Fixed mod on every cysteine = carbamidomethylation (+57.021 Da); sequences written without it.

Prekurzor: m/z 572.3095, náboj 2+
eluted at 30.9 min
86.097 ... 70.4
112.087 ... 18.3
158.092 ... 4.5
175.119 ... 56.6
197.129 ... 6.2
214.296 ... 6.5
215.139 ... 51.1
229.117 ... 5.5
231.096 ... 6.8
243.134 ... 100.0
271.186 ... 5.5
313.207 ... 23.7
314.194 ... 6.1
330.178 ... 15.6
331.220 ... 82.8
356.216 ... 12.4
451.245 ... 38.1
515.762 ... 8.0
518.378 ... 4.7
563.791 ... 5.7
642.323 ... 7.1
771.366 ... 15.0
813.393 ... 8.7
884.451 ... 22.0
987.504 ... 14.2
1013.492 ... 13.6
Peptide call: IEIENVDRR
Est. probability: 0.99
Molecular formula: C47H82N16O17 | Bond coverage: 6 of 8 | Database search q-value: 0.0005 | Measured neutral mass: 1142.604 Da
Assigned peaks:
m/z 243.134: b2
m/z 331.220: y2
m/z 86.097: L/I immonium
m/z 175.119: y1
m/z 215.139: a2
m/z 451.245: y7++
m/z 313.207: y2-H2O
m/z 884.451: y7-NH3
m/z 112.087: R-NH3 immonium
m/z 330.178: y5++
m/z 771.366: y6-NH3
m/z 1013.492: y8-NH3
m/z 356.216: b3
m/z 813.393: b7
m/z 515.762: y8++
m/z 642.323: y5-NH3
m/z 314.194: y2-NH3
m/z 563.791: p-NH3++
m/z 158.092: y1-NH3

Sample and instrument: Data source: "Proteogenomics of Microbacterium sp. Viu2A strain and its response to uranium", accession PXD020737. Source organism: Microbacterium sp. For digestion, trypsin was used. Recorded on Q Exactive HF.